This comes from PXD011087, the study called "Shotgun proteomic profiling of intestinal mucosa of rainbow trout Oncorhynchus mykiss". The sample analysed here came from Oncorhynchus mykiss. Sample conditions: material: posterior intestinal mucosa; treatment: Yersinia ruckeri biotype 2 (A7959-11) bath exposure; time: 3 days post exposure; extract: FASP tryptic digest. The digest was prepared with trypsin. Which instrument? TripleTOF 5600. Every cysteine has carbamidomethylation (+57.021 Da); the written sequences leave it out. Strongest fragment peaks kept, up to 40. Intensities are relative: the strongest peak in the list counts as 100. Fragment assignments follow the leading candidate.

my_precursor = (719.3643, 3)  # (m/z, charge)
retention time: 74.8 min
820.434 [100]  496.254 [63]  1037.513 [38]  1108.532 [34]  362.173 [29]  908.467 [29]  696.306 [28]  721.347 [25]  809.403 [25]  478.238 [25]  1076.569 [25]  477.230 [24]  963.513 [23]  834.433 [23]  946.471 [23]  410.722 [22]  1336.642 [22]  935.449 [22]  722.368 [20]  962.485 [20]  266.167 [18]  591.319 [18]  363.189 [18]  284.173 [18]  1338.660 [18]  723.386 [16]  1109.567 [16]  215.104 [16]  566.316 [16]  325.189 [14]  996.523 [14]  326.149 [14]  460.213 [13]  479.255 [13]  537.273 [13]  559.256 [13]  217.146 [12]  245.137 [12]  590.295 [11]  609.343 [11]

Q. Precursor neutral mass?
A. 2155.071 Da = 3 × (m/z − 1.00728).

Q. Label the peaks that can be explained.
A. 284.173 = y2, 496.254 = y4, 609.343 = y5, 723.386 = y6, 820.434 = y7, 410.722 = y7^2+, 935.449 = y8, 559.256 = b5, 696.306 = b6, 809.403 = b7, 908.467 = b8, 1037.513 = b9, 1108.532 = b10, 1336.642 = b12, 478.238 = y4-18, 591.319 = y5-18, 722.368 = y13-17^2+, 325.189 = internal PNI, 537.273 = internal PNIPD

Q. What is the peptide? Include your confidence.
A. (ac)-SNPFAHIVEALDPNIPDHK (high, 99%)

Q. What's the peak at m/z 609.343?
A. That's y5 at m/z 609.343, in other words the last 5 residues (IPDHK), charge 1+.

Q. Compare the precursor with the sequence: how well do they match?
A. Theoretical m/z 719.3639; mass error +0.6 ppm.

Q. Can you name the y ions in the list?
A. y2, y4, y5, y6, y7 and y8.

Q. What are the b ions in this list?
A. b5, b6, b7, b8, b9, b10 and b12.